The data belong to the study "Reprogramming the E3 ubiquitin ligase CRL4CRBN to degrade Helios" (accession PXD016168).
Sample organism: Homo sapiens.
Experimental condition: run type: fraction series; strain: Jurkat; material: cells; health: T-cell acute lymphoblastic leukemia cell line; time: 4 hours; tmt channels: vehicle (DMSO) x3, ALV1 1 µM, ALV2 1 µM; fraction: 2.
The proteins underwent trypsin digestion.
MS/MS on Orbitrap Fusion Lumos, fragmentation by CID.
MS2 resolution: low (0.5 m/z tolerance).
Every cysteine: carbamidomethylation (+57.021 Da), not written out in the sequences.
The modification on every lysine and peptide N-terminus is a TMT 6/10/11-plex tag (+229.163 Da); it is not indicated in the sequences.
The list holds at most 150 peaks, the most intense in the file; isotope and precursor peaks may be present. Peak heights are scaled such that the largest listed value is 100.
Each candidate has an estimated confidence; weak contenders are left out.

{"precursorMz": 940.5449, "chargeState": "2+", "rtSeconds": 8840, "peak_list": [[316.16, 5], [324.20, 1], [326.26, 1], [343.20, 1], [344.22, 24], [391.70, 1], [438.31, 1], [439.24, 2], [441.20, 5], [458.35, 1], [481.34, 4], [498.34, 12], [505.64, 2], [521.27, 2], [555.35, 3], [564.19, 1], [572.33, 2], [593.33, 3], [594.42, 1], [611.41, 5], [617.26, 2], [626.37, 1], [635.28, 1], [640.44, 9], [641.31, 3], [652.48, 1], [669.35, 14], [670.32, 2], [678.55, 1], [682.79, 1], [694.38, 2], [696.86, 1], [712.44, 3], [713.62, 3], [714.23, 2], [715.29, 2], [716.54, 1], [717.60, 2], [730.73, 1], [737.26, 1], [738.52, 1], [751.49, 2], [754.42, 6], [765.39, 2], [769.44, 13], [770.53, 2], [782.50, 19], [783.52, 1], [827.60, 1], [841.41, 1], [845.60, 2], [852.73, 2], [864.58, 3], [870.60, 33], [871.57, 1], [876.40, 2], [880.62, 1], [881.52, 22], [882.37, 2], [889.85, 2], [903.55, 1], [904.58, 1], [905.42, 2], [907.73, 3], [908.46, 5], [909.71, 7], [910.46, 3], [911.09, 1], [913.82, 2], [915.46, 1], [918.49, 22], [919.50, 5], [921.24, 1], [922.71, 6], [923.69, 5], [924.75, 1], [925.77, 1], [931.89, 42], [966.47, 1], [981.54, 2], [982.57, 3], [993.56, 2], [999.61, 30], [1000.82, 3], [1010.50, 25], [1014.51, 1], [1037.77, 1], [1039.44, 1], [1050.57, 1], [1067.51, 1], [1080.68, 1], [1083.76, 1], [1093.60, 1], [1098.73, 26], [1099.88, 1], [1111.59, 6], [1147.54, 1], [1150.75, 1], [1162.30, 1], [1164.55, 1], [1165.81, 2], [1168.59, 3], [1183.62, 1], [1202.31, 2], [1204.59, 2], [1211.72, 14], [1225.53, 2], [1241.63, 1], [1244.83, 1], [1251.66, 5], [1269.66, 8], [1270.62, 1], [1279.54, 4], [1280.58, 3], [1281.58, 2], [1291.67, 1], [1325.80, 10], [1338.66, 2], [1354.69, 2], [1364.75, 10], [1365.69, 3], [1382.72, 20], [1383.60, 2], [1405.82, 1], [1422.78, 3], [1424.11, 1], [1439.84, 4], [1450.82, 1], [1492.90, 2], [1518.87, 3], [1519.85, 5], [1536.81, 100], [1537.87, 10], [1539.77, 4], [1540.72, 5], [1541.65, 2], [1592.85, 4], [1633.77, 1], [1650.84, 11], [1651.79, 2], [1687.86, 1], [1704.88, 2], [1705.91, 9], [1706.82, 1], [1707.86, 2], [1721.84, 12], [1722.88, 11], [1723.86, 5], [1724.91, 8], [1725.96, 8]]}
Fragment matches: 316.16 a1, 344.22 b1, 441.20 b2, 481.34 y4-NH3, 498.34 y4, 555.35 b3, 593.33 y5-H2O, 611.41 y5, 669.35 b4, 670.32 b4 isotope, 694.38 y6-H2O, 712.44 y6, 754.42 a5, 769.44 y7, 770.53 y7 isotope, 782.50 b5, 783.52 b5 isotope, 864.58 b6-NH3, 870.60 y8, 871.57 y8 isotope, 881.52 b6, 882.37 b6 isotope, 931.89 p-H2O(2+), 981.54 y9-H2O, 999.61 y9, 1010.50 b7, 1098.73 y10, 1099.88 y10 isotope, 1111.59 b8, 1168.59 b9, 1211.72 y11, 1251.66 b10-H2O, 1269.66 b10, 1270.62 b10 isotope, 1325.80 y12, 1364.75 b11-H2O, 1382.72 b11, 1383.60 b11 isotope, 1422.78 y13-NH3, 1439.84 y13, 1518.87 y14-H2O, 1519.85 y14-NH3, 1536.81 y14, 1537.87 y14 isotope, 1592.85 b13, 1705.91 b14, 1706.82 b14 isotope
Putative peptide: NPNNLVETGTLPILR, probability 0.99
Elemental formula: C80[13C]4H143N22[15N]O25; Calculated monoisotopic mass: 1879.0730 Da; Precursor mass error: +1.2 ppm; Intensity explained: 67%; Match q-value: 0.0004; Protein match: E3 ubiquitin-protein ligase RNF6 (RNF6, Q9Y252); Residues: 573-587; Taxon: Homo sapiens